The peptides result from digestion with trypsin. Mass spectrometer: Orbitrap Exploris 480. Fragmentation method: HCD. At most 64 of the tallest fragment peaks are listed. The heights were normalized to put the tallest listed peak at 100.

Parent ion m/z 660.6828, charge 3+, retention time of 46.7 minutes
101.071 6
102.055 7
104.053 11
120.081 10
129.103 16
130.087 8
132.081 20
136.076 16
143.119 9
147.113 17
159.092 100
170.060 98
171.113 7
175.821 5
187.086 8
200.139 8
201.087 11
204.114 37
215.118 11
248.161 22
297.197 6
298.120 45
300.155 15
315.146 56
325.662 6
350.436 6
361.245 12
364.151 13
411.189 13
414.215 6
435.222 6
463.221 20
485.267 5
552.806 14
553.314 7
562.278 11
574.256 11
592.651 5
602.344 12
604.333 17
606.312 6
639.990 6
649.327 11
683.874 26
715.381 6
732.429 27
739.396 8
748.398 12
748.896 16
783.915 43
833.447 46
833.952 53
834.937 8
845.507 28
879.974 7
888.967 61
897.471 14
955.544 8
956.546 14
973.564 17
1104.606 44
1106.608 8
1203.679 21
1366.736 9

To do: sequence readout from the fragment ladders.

The precursor is at m/z 660.6828, its charge is 3+, and its neutral mass is 1979.027 Da.

y ions read from the C-terminal end; the starting point is water plus a proton (19.018):
y1 147.113: +128.095 = K
y2 248.161: +101.048 = T
y3 361.245: +113.084 = L/I
y5 604.333: +243.088 = tentatively D + Q, or E + N, or G + W, order unknown
y6 732.429: +128.096 = K
y7 845.507: +113.078 = L/I
y8 973.564: +128.057 = Q
y9 1104.606: +131.042 = M
y10 1203.679: +99.073 = V
y11 1366.736: +163.057 = Y
The gap from the last y ion to the whole peptide (MH+) is 613.30, which corresponds to a stretch that the mass alone does not identify

b fragments, read from the N-terminus, starting with one proton (1.007):
b2 315.146: +314.139 = tentatively Q + W, order unknown
b3 414.215: +99.069 = V

Across the two ladders, b 414.215 to the complement of y 1366.736: 200.09 = tentatively A + E, order unknown

What the steps support is <314.139>V<200.09>YVMQLK<243.088>LTK; they leave the rest open. Read L as L or I.

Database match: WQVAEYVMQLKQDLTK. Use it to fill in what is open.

314.139 Da is WQ, whose residues add up to 314.138.
200.09 Da is AE, whose residues add up to 200.080.
243.088 Da is QD, whose residues add up to 243.086.
The peptide's calculated mass is 1979.019 Da.

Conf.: firm
Fragment annotation: [(101.071, "Q immonium"), (102.055, "E immonium"), (104.053, "M immonium"), (129.103, "y1-H2O"), (130.087, "y1-NH3"), (136.076, "Y immonium"), (143.119, "internal VA-CO"), (147.113, "y1"), (159.092, "W immonium"), (171.113, "internal VA"), (201.087, "internal AE"), (248.161, "y2"), (298.120, "b2-NH3"), (300.155, "internal VAE"), (315.146, "b2"), (361.245, "y3"), (364.151, "internal AEY"), (414.215, "b3"), (463.221, "internal VAEY"), (552.806, "y9²⁺"), (602.344, "y10²⁺"), (604.333, "y5"), (683.874, "y11²⁺"), (732.429, "y6"), (739.396, "y12-H2O²⁺"), (748.398, "y12²⁺"), (748.896, "y12²⁺+i"), (783.915, "y13²⁺"), (833.447, "y14²⁺"), (833.952, "y14²⁺+i"), (845.507, "y7"), (888.967, "y15-NH3²⁺"), (897.471, "y15²⁺"), (955.544, "y8-H2O"), (956.546, "y8-NH3"), (973.564, "y8"), (1104.606, "y9"), (1203.679, "y10"), (1366.736, "y11")]